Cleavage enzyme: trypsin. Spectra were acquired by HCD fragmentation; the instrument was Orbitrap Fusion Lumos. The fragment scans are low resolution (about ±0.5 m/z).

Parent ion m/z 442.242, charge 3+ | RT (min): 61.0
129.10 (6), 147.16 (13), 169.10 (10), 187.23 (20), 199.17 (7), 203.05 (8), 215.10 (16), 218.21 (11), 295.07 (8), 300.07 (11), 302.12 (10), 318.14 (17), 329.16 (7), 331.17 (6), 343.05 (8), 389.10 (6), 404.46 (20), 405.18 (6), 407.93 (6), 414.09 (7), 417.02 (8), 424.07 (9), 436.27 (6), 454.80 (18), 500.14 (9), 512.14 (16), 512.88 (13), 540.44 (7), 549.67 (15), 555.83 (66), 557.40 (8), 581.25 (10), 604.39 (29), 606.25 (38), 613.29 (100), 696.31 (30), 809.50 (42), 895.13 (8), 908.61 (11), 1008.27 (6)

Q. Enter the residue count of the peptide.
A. Its length is 12 residues.

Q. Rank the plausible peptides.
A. VDSDVIDHLIAK
Confidence: 99%

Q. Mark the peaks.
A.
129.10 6 y1-H2O
147.16 13 y1
169.10 10 ?
187.23 20 a2
199.17 7 ?
203.05 8 ?
215.10 16 b2
218.21 11 y2
295.07 8 ?
300.07 11 ?
302.12 10 b3
318.14 17 ?
329.16 7 ?
331.17 6 y3
343.05 8 ?
389.10 6 a4
404.46 20 ?
405.18 6 y7 2+
407.93 6 ?
414.09 7 ?
417.02 8 b4
424.07 9 ?
436.27 6 prec-H2O 3+
454.80 18 y8 2+
500.14 9 ?
512.14 16 y9 2+
512.88 13 ?
540.44 7 ?
549.67 15 ?
555.83 66 y10 2+
557.40 8 ?
581.25 10 y5
604.39 29 y11-H2O 2+
606.25 38 ?
613.29 100 y11 2+
696.31 30 y6
809.50 42 y7
895.13 8 ?
908.61 11 y8
1008.27 6 ?

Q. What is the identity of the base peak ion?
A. It is y11 2+ at m/z 613.29: the last 11 residues (DSDVIDHLIAK), charge 2+.

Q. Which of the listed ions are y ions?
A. y1, y2, y3, y5, y6, y7, y8, y9, y10 and y11.

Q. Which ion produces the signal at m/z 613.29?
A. That peak, m/z 613.29, is y11 2+: the last 11 residues (DSDVIDHLIAK), charge 2+.

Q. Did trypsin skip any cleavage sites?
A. It has none.